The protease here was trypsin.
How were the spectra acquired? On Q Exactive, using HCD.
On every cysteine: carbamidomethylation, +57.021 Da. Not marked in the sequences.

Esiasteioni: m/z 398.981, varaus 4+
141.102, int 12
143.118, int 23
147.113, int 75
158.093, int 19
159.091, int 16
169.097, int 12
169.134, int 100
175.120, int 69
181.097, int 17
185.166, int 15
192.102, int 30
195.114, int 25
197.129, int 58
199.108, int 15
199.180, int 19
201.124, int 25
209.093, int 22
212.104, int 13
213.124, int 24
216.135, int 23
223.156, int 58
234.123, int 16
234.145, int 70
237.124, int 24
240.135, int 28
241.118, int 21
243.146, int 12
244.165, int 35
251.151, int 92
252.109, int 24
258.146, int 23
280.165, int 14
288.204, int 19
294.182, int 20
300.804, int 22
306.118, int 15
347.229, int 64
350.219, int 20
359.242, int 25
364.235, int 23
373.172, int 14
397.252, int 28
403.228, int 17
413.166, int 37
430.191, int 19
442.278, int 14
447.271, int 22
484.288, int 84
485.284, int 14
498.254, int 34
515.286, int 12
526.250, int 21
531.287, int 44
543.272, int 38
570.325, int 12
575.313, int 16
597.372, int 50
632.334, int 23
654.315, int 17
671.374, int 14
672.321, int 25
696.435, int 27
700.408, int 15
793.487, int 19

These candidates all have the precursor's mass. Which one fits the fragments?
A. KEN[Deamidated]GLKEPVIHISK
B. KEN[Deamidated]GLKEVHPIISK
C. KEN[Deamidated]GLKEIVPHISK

A, sequence KEN[Deamidated]GLKEPVIHISK. Looking at matched b and y ions, we get 13 for A, 10 for B and 11 for C.

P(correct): 98%
Matched peaks:
147.113 → y1
234.145 → y2
347.229 → y3
484.288 → y4
597.372 → y5
696.435 → y6
793.487 → y7
397.252 → y7^2
258.146 → b2
373.172 → b3
430.191 → b4
543.272 → b5
671.374 → b6
216.135 → y2-H2O
240.135 → b2-H2O
241.118 → b2-NH3
413.166 → b4-NH3
526.250 → b5-NH3
350.219 → int(VIH)
364.235 → int(IHI)
447.271 → int(PVIH)